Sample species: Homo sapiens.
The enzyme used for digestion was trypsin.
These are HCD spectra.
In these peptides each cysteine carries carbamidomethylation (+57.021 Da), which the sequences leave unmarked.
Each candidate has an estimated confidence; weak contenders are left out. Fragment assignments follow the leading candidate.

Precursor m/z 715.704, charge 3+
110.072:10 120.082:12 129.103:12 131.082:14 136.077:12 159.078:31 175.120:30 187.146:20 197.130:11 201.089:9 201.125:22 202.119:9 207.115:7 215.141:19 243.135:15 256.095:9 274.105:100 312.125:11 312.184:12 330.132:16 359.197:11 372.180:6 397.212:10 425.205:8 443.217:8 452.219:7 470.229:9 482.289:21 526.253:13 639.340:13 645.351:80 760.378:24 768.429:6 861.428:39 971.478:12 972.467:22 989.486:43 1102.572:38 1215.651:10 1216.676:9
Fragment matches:
* 110.072 = imm H
* 131.082 = a2
* 136.077 = imm Y
* 159.078 = b2
* 175.120 = y1
* 187.146 = internal-IT-CO
* 197.130 = internal-IT-H2O
* 201.089 = internal-EA
* 215.141 = internal-IT
* 243.135 = internal-LE
* 256.095 = b3-H2O
* 274.105 = b3
* 312.184 = y2
* 330.132 = internal-EEA
* 372.180 = y6-NH3²⁺
* 443.217 = internal-LEEA
* 470.229 = b5-H2O
* 482.289 = y4
* 645.351 = y5
* 760.378 = y6
* 861.428 = y7
* 971.478 = y8-H2O
* 972.467 = y8-NH3
* 989.486 = y8
* 1102.572 = y9
* 1215.651 = y10
Possible peptides:
1. TGN(deam)ITLEEALLQTDYGLHR: high
Mods: deamidation on N3
Chemical formula: C93H149N25O33
Theoretical neutral mass: 2144.0750 Da
Cleavages seen: 11 of 18
Protein match: Protocadherin-20 (PCDH20, Q8N6Y1)
Measured neutral mass: 2144.090 Da
Residues whose order the peaks leave open: T1-G2, I4-A9, G16-L17